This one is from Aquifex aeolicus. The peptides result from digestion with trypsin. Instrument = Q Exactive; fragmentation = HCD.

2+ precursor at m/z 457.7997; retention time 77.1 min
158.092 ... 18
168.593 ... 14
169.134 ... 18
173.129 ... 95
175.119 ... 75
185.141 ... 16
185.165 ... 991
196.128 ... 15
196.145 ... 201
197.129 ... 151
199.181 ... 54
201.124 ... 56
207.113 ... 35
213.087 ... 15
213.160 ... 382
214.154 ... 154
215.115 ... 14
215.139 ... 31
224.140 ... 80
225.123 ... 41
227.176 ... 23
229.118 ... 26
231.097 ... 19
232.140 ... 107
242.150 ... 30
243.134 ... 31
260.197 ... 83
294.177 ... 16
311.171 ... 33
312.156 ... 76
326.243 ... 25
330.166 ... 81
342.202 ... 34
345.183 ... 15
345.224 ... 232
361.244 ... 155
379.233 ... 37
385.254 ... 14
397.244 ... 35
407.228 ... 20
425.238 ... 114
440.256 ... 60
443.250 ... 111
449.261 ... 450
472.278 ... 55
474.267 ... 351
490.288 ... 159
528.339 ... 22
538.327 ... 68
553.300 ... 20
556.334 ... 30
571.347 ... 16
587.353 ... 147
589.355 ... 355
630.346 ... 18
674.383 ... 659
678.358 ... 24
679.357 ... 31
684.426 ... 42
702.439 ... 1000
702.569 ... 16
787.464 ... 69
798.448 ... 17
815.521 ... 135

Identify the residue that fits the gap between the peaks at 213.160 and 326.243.
Difference 113.083, in line with leucine or isoleucine (L/I) (residue mass 113.084).

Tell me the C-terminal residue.
K, that is, lysine.

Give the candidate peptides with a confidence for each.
{"VIIVETLK": "99%"}

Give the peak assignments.
a2 at 185.165, TL-H2O internal at 197.129, II-CO internal at 199.181, VE-CO internal at 201.124, ET-H2O internal at 213.087, b2 at 213.160, TL internal at 215.139, II internal at 227.176, VE internal at 229.118, ET internal at 231.097, y2 at 260.197, VET-H2O internal at 312.156, b3 at 326.243, VET internal at 330.166, IVE internal at 342.202, y3 at 361.244, IVET internal at 443.250, y4-H2O at 472.278, y4 at 490.288, y5-H2O at 571.347, y5 at 589.355, y6-H2O at 684.426, y6 at 702.439, y7 at 815.521

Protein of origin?
Small ribosomal subunit biogenesis GTPase RsgA (rsgA, O66555), residues 83 to 90; it is shared, with other genes numbering 1.